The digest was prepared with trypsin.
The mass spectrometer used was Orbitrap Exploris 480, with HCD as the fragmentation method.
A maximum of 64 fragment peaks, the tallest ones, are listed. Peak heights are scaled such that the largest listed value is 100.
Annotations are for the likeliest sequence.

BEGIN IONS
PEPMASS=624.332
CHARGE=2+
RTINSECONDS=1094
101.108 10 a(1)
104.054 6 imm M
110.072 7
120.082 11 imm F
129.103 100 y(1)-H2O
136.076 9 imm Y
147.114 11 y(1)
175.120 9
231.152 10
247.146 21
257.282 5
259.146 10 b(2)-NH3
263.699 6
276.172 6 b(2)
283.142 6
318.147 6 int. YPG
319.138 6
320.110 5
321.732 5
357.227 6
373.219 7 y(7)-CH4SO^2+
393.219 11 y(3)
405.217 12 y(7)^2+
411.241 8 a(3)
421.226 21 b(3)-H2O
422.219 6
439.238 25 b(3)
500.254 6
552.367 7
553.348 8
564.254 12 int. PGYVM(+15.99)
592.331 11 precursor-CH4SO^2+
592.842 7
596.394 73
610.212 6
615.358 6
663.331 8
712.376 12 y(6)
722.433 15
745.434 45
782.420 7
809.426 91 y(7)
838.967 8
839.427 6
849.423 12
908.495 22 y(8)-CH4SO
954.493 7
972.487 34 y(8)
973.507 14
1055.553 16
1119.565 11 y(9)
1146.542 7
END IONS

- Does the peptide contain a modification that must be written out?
  Affirmative: oxidation on M8.

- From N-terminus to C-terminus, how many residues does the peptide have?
  10 residues long.

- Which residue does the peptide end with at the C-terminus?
  The residue is lysine (K).

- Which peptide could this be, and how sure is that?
  KFYPGYVM(+15.99)VK [confident, 99%]

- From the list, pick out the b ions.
  b2 and b3.

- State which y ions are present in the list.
  y1, y3, y6, y7, y8 and y9.

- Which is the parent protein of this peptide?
  Transcription termination/antitermination protein NusG (nusG, A0A4P6HJ88, Solidesulfovibrio carbinolicus), residues 70 to 79.